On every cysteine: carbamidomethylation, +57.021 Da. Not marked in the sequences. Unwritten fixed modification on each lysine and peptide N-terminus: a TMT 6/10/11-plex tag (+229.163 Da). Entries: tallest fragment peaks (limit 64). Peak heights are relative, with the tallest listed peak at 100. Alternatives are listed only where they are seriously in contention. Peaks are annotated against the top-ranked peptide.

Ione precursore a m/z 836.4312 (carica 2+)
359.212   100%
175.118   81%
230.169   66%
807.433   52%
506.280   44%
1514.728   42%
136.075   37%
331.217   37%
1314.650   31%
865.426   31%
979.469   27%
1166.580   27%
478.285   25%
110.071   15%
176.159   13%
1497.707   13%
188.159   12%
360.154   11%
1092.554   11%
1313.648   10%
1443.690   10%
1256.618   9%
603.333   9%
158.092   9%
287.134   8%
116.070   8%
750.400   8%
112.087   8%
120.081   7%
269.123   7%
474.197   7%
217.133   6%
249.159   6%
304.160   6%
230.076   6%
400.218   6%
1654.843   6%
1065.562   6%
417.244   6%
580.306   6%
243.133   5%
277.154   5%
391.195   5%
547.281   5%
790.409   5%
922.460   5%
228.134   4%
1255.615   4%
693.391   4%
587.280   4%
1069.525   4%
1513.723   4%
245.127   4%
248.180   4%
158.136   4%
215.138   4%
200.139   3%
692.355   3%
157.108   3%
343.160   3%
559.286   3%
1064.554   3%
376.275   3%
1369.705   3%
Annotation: y1 (175.118), y2 (304.160), y3 (417.244), y4 (580.306), y5 (693.391), y6 (807.433), y7 (922.460), y8 (1069.525), y9 (1166.580), y10 (1313.648), b1 (359.212), b2 (506.280), b3 (603.333), b4 (750.400), b5 (865.426), b6 (979.469), b7 (1092.554), b8 (1255.615), y1-H2O (157.108), y1-NH3 (158.092), y2-NH3 (287.134), y3-NH3 (400.218), y6-NH3 (790.409), a1 (331.217), a2 (478.285), a7 (1064.554), int(NL-CO) (200.139), int(LE-CO) (215.138), int(FP-CO) (217.133), int(NL) (228.134), int(DN) (230.076), int(LE) (243.133), int(FP) (245.127), int(LY-CO) (249.159), int(LY) (277.154), int(DNL) (343.160), int(PFD) (360.154), int(NLY) (391.195), int(PFDN) (474.197), int(PFDNL) (587.280), Imm-R-NH3 (112.087), Imm-F (120.081), Imm-Y (136.075), cleaved tag (230.169)
Proposed sequence: EFPFDNLYLER
ID confidence: 0.99
Modifications: only the fixed ones
Calculated mass: 1670.8507 Da
Precursor mass error: -1.7 ppm
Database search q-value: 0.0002
Organism: Nematostella vectensis
Stretches of unproven order: none

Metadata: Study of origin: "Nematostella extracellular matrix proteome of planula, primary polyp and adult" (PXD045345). organism=Nematostella vectensis. Sample details: material: decellularized mesoglea (extracellular matrix). Protein cleavage by trypsin. Which instrument? Q Exactive.